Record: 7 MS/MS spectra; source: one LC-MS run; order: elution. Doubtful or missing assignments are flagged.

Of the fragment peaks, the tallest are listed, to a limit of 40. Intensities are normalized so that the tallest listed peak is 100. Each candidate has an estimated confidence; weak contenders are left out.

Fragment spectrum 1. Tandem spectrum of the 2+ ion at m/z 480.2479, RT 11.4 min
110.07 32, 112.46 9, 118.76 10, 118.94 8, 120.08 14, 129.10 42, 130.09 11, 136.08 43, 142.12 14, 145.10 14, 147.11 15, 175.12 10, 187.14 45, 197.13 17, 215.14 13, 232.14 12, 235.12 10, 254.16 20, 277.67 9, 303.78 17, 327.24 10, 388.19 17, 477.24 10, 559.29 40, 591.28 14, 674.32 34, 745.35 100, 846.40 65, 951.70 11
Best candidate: ITADNNVGR
Conf.: confident, 98%
Could also be: none in contention
Bonds covered: 6 of 8
From protein: Eukaryotic translation initiation factor 3 subunit F (LOC116301758, A0A6P8IJ43)
Residues: 215-223
Fragment ions:
175.12  y1+
187.14  a2+
197.13  b2-H2O+
215.14  b2+
232.14  y2+
559.29  y5+
674.32  y6+
745.35  y7+
846.40  y8+

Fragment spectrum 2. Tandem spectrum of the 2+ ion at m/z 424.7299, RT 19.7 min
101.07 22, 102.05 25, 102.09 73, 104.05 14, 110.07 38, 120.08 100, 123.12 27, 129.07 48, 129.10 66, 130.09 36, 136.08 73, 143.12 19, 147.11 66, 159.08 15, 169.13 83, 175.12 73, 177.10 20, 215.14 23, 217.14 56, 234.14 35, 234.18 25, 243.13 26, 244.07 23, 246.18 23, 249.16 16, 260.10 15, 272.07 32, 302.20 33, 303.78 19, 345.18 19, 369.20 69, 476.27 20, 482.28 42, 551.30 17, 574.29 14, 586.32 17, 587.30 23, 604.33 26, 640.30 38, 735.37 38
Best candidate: LMQIESK
Conf.: fairly confident, 95%
Could also be: none in contention
Bonds covered: 5 of 6
From protein: Major antigen-like (LOC116302482, A0A6P8ILJ0)
Residues: 987-993
Fragment ions:
101.07  imm(Q)
102.05  imm(E)
104.05  imm(M)
129.10  y1-H2O+
130.09  y1-NH3+
147.11  y1+
217.14  a2+
234.14  y2+
345.18  y3-H2O+
476.27  y4+
586.32  y5-H2O+
587.30  y5-NH3+
604.33  y5+
735.37  y6+

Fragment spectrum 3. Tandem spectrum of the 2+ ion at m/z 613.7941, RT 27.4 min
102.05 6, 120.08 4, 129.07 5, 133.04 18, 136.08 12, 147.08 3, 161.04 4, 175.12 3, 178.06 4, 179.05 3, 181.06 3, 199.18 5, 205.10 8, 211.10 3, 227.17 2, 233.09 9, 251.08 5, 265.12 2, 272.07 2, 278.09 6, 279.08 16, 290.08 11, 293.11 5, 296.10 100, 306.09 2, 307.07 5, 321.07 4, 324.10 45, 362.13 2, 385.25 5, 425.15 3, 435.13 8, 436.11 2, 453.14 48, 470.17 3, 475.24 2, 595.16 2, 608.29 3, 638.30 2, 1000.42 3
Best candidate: not identified

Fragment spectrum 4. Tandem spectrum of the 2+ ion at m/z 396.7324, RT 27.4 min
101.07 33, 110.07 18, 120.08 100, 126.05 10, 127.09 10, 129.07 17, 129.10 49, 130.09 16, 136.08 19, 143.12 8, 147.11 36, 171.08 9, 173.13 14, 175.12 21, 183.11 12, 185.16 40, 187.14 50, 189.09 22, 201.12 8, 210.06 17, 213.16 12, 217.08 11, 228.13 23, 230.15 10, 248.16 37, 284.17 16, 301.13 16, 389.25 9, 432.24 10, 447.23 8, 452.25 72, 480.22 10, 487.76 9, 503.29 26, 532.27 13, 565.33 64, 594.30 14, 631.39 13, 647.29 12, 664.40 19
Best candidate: GAVIGFTK
Conf.: fairly confident, 85%
Could also be: none in contention
Bonds covered: 5 of 7
From protein: Dehydrogenase/reductase SDR family member 6 (LOC116290964, A0A6P8HG57)
Residues: 159-166
Fragment ions:
101.07  a2+
120.08  imm(F)
129.07  b2+
129.10  y1-H2O+
130.09  y1-NH3+
147.11  y1+
185.16  internal VI-CO
213.16  internal VI
228.13  b3+
230.15  y2-H2O+
248.16  y2+
452.25  y4+
565.33  y5+
664.40  y6+

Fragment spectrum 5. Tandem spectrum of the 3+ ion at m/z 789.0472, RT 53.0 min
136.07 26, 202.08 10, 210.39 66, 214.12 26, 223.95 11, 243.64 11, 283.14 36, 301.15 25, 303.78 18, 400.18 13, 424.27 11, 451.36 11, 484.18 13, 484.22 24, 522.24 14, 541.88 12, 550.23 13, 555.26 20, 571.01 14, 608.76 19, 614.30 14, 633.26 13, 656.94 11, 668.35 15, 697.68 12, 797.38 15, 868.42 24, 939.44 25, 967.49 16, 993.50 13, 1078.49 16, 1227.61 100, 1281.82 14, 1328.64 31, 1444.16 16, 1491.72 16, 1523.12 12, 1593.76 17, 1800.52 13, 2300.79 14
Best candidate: unidentified

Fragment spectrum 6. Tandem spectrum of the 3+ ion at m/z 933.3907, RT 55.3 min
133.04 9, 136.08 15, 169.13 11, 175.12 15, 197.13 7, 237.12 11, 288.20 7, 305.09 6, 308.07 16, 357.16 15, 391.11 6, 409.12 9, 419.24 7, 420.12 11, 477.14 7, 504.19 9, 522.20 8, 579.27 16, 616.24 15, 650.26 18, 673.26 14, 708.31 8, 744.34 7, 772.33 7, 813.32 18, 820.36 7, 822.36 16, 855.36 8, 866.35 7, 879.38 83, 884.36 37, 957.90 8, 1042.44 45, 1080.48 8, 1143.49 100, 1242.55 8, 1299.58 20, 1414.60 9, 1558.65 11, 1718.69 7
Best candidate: unassigned

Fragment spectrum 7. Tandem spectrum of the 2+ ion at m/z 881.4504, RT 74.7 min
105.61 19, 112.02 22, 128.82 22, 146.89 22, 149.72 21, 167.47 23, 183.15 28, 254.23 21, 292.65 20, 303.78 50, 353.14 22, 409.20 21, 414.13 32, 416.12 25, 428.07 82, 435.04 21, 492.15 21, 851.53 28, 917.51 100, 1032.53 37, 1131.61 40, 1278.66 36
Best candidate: EGSPIFVDPLGQIDFK
Conf.: fairly confident, 90%
Could also be: none in contention
Bonds covered: 5 of 15
Fragment ions:
353.14  b4-H2O+
409.20  y3+
917.51  y8+
1032.53  y9+
1131.61  y10+
1278.66  y11+

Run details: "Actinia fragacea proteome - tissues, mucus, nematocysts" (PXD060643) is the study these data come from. Material from Actinia fragacea was analysed. Digestion was done with trypsin. Measured on Q Exactive HF (HCD).